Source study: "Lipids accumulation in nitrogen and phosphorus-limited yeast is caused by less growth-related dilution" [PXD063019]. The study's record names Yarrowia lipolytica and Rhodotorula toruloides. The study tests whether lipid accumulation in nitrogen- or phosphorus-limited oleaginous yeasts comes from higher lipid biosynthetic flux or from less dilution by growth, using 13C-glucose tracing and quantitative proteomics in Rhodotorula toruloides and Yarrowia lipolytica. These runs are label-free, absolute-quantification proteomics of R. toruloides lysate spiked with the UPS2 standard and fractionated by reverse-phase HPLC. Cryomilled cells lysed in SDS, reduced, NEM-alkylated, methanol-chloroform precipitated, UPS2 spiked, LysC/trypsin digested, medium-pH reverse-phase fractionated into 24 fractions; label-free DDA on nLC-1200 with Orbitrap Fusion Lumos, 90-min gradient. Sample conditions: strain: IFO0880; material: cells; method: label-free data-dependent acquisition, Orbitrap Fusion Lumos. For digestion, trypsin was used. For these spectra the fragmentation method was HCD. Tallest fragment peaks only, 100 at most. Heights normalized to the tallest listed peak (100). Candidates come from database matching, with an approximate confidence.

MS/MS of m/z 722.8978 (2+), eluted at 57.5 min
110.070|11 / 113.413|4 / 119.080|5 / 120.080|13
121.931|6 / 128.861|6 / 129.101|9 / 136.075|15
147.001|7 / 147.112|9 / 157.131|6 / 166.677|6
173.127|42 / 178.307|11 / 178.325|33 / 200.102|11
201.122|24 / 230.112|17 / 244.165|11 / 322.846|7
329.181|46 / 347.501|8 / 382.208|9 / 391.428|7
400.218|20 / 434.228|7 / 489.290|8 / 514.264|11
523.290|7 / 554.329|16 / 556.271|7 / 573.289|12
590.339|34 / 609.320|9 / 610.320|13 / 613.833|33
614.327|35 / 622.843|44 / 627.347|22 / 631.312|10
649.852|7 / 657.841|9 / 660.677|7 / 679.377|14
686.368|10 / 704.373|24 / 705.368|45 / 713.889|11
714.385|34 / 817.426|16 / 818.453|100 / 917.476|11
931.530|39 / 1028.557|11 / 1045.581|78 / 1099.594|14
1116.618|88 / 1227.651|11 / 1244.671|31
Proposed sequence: SLQANIIDTWRK - firm, 99%
Chemical formula: C64H105N19O19
Precursor mass error: -1.6 ppm
Matched intensity: 73%
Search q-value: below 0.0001
Neutral mass: 1443.781 Da
Residues whose order the peaks leave open: W10-R11
Assignments: 129.10 = y1-H2O; 147.11 = y1; 173.13 = a2; 200.10 = int. QA; 201.12 = b2; 329.18 = b3; 382.21 = b4-H2O; 400.22 = b4; 489.29 = y3; 514.26 = b5; 523.29 = y8 2+; 590.34 = y4; 610.32 = b6-NH3; 613.83 = y10-H2O 2+; 614.33 = y10-NH3 2+; 622.84 = y10 2+; 627.35 = b6; 649.85 = b11 2+; 679.38 = y11 2+; 705.37 = y5; 713.89 = prec-H2O 2+; 714.39 = prec-NH3 2+; 818.45 = y6; 931.53 = y7; 1028.56 = y8-NH3; 1045.58 = y8; 1099.59 = y9-NH3; 1116.62 = y9; 1227.65 = y10-NH3; 1244.67 = y10